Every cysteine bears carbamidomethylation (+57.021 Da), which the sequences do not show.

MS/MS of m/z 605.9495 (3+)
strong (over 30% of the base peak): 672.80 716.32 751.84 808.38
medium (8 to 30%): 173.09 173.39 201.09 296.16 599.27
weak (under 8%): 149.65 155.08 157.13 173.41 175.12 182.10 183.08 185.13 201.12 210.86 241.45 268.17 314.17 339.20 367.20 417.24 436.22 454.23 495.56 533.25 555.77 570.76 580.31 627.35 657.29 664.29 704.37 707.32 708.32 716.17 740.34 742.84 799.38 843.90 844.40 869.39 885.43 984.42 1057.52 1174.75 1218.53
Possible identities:
* EALASFGRDECYLER (confidence 0.99)
Modifications: only the fixed ones | Theoretical neutral mass: 1814.8257 Da | Precursor mass error: +0.5 ppm | Intensity explained: 85% | Backbone bonds with an ion: 12 of 14
Labelled peaks: 157.13 is int AL-CO; 173.09 is a2; 175.12 is y1; 183.08 is b2-H2O; 185.13 is int AL; 201.09 is b2; 296.16 is b3-H2O; 314.17 is b3; 367.20 is b4-H2O; 454.23 is b5-H2O; 570.76 is y8++; 580.31 is y4; 599.27 is y9++; 664.29 is y10-NH3++; 672.80 is y10++; 716.32 is y11++; 740.34 is y5; 742.84 is y12-H2O++; 751.84 is y12++; 799.38 is y13-H2O++; 808.38 is y13++; 843.90 is y14++; 844.40 is y14++ isotope; 869.39 is y6; 984.42 is y7; 1218.53 is b11-H2O

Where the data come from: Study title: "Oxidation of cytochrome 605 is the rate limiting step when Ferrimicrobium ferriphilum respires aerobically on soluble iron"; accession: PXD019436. Origin (species): Ferrimicrobium acidiphilum DSM 19497. The sample: run type: fraction series; strain: DSM 19497; material: cells; fraction: basic reverse phase fraction 06. Enzyme: trypsin. The mass spectrometer used was Orbitrap Fusion, with HCD as the fragmentation method.